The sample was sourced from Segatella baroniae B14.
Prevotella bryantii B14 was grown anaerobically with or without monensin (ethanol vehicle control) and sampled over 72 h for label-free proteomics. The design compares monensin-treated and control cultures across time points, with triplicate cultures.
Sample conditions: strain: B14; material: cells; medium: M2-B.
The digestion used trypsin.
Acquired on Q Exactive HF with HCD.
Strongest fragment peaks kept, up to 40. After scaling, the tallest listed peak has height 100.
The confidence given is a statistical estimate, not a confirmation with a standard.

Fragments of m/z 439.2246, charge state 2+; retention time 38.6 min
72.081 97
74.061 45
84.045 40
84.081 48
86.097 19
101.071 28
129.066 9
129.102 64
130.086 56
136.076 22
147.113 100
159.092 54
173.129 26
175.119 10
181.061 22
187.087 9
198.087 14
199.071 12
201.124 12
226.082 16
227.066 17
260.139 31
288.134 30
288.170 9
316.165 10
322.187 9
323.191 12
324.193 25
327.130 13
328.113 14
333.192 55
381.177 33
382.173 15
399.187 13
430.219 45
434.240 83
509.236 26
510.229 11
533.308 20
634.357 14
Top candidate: QDTVTWK
Assignment confidence: high
Modified residues: none; Theoretical neutral mass: 876.4341 Da; Cleavages seen: 5 of 6; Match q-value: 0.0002; From protein: DUF4301 domain-containing protein (PBR_1929, D8DWA1); Protein positions: 295-301; Residues the ladder does not order: Q1-D2
Fragment annotation:
72.081 97 V immonium
74.061 45 T immonium
84.045 40 Q-NH3 immonium
84.081 48 K-NH3 immonium
86.097 19 unknown
101.071 28 a1
129.066 9 unknown
129.102 64 y1-H2O
130.086 56 y1-NH3
136.076 22 unknown
147.113 100 y1
159.092 54 W immonium
173.129 26 int(TV-CO)
175.119 10 unknown
181.061 22 unknown
187.087 9 unknown
198.087 14 unknown
199.071 12 unknown
201.124 12 int(TV)
226.082 16 b2-H2O
227.066 17 b2-NH3
260.139 31 int(TW-CO)
288.134 30 int(TW)
288.170 9 unknown
316.165 10 y2-NH3
322.187 9 unknown
323.191 12 unknown
324.193 25 unknown
327.130 13 b3-H2O
328.113 14 b3-NH3
333.192 55 y2
381.177 33 unknown
382.173 15 unknown
399.187 13 unknown
430.219 45 precursor-H2O(2+)
434.240 83 y3
509.236 26 unknown
510.229 11 unknown
533.308 20 y4
634.357 14 y5